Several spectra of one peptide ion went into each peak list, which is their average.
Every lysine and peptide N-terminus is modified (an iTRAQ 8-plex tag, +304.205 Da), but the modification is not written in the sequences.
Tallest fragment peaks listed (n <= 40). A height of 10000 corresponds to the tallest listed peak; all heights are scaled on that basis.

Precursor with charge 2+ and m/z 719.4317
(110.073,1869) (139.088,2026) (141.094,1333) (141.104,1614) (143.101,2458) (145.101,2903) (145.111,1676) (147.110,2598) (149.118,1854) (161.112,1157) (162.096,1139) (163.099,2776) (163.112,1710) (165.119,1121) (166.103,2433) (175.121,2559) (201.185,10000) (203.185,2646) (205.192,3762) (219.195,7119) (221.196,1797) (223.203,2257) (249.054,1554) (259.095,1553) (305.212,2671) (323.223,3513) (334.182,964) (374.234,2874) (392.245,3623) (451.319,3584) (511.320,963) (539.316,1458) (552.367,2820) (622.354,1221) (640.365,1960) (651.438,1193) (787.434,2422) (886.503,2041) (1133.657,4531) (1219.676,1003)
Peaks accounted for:
451.319  y1
552.367  y2
651.438  y3
392.245  b1
539.316  b2
640.365  b3
787.434  b4
886.503  b5
622.354  b3-H2O
511.320  a2
305.212  intact tag
Top candidate: SFTFVTK
Assignment confidence: secure, 99%
Elemental formula: C54[13C]14H108N14[15N]2O17 | Share of listed intensity explained: 24% | Protein: Large ribosomal subunit protein uL11 (rplK, P0A7J7) | Position in protein: 66-72 | Taxon: Escherichia coli | Order not shown by the fragments: none

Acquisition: The sample under study is from Escherichia coli. The fragmentation method was HCD.